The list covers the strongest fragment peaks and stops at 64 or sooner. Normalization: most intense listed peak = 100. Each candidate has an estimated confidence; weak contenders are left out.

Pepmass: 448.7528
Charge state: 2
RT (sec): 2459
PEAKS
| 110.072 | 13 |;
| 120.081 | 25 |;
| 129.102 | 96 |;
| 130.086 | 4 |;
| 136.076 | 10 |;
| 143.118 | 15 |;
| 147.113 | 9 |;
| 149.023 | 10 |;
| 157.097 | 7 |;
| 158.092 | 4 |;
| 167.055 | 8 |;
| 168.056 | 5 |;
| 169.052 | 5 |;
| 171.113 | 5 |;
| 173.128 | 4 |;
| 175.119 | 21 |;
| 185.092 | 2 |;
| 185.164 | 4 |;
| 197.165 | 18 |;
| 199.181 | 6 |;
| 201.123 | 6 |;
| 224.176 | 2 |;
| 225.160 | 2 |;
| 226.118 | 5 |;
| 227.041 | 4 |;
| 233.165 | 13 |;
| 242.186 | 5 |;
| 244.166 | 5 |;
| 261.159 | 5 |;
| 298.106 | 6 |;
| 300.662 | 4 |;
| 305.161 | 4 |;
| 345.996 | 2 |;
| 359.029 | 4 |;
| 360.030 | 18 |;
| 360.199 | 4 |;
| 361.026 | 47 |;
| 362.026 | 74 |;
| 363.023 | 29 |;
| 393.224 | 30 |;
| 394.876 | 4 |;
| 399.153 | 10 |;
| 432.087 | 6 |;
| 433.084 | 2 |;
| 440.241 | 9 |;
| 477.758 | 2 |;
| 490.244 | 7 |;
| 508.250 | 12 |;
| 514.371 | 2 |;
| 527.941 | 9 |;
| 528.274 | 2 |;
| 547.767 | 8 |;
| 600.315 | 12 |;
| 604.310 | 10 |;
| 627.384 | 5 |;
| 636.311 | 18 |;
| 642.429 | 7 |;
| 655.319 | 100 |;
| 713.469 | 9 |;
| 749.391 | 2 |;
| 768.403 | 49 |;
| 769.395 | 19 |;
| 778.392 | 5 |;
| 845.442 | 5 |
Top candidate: KIFDAFR 99%
Precursor mass error: -0.6 ppm
Backbone bonds with an ion: 5 of 6
Protein match: Mitogen-activated protein kinase 15 (MAPK15, Q8TD08)
Position in protein: 43-49
Species: Homo sapiens
Peak identities: {"120.081": "imm. F", "158.092": "y(1)-NH3", "175.119": "y(1)", "224.176": "b(2)-H2O", "225.160": "b(2)-NH3", "242.186": "b(2)", "305.161": "y(2)-NH3", "393.224": "y(3)", "440.241": "precursor-NH3++", "490.244": "y(4)-H2O", "508.250": "y(4)", "655.319": "y(5)", "768.403": "y(6)"}

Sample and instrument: Species: Homo sapiens. Digestion of the proteins employed trypsin. The data were collected using HCD fragmentation.